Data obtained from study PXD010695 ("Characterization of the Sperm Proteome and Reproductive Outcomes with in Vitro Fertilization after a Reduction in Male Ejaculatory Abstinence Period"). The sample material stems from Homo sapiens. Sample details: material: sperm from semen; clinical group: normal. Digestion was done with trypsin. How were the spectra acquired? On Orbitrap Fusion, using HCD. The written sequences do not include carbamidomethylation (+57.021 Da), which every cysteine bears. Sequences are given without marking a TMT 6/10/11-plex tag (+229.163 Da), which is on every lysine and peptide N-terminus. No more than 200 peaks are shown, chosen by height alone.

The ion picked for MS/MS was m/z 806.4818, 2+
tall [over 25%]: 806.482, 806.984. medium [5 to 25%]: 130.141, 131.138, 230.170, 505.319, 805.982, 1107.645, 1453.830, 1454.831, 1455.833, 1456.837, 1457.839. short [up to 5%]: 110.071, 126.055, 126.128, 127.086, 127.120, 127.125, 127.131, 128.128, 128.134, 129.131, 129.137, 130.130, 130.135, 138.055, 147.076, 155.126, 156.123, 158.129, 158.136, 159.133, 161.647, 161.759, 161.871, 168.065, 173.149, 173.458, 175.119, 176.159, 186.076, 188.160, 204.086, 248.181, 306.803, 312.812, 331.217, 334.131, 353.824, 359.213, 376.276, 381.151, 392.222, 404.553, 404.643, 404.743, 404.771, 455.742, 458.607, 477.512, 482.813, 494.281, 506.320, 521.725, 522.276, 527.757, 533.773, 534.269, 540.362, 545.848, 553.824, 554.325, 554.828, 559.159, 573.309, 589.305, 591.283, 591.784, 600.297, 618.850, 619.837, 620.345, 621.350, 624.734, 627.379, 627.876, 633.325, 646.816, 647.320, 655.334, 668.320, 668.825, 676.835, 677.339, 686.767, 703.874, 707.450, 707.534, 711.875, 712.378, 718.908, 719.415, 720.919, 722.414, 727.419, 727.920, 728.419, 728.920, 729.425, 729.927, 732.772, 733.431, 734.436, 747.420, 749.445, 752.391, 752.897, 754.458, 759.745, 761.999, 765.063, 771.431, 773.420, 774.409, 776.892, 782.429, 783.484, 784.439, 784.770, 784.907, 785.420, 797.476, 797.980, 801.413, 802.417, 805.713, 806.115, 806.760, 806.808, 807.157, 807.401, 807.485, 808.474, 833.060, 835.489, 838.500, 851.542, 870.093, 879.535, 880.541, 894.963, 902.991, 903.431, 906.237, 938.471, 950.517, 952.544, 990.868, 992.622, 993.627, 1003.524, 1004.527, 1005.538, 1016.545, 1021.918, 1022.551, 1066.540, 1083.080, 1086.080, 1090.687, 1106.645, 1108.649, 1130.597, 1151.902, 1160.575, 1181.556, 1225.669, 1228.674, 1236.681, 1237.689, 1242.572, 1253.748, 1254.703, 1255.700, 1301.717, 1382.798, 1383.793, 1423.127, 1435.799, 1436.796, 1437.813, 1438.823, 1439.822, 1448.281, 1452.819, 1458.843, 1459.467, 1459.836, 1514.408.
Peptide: EYKIDEK
Conf.: confident
Modifications: only the fixed ones; Calculated mass: 1610.9488 Da; Mass error: +0.1 ppm; Bond coverage: 6 of 6; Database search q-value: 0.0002; Order taken from the database: none
Explained peaks: [(126.128, "reporter"), (127.120, "reporter"), (127.125, "reporter"), (127.131, "reporter"), (128.128, "reporter"), (128.134, "reporter"), (129.131, "reporter"), (129.137, "reporter"), (130.130, "reporter"), (130.135, "reporter"), (130.141, "reporter"), (131.138, "reporter"), (230.170, "cleaved tag"), (331.217, "a1"), (359.213, "b1"), (376.276, "y1"), (494.281, "a2"), (505.319, "y2"), (506.320, "y2 M+1"), (522.276, "b2"), (545.848, "y5++"), (554.325, "b5++"), (554.828, "b5++ M+1"), (618.850, "b6++"), (620.345, "y3"), (621.350, "y3 M+1"), (627.379, "y6++"), (627.876, "y6++ M+1"), (733.431, "y4"), (734.436, "y4 M+1"), (797.476, "precursor-H2O++"), (797.980, "precursor-H2O++ M+1"), (806.482, "precursor++"), (806.984, "precursor++ M+1"), (807.485, "precursor++ M+2"), (851.542, "a3"), (879.535, "b3"), (880.541, "b3 M+1"), (992.622, "b4"), (993.627, "b4 M+1"), (1090.687, "y5"), (1107.645, "b5"), (1108.649, "b5 M+1"), (1236.681, "b6"), (1237.689, "b6 M+1"), (1253.748, "y6")]